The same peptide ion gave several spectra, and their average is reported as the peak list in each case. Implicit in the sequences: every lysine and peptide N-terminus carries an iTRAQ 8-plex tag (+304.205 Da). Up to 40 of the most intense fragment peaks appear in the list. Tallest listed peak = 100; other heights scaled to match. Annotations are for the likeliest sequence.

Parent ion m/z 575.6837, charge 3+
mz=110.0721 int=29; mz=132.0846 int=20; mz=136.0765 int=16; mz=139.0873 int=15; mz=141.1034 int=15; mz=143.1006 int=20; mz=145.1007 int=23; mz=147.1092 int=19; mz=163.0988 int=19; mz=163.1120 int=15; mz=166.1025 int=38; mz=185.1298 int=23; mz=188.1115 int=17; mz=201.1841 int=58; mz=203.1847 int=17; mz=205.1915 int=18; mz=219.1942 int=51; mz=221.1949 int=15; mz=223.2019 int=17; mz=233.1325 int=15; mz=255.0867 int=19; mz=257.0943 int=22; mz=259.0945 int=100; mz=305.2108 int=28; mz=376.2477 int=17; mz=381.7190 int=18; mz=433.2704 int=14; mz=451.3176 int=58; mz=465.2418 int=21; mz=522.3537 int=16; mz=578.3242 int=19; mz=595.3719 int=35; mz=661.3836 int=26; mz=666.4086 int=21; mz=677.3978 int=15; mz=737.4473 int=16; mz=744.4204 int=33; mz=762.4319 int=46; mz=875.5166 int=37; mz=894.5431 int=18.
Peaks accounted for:
| m/z | ion |
|---|---|
| 305.2108 | whole tag |
| 376.2477 | b1+ |
| 433.2704 | b2+ |
| 451.3176 | y1+ |
| 595.3719 | y3+ |
| 661.3836 | b4+ |
| 666.4086 | y4+ |
| 737.4473 | y5+ |
| 744.4204 | b5-H2O+ |
| 762.4319 | b5+ |
| 875.5166 | b6+ |
Top candidate: AGIDTIIAAGSK 99%
Mods: only the fixed ones
Protein match: Glutamate 5-kinase (proB, P0A7B5)
Order taken from the database: I3-D4, G10-S11

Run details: Organism of origin: Escherichia coli. Frag. method: HCD.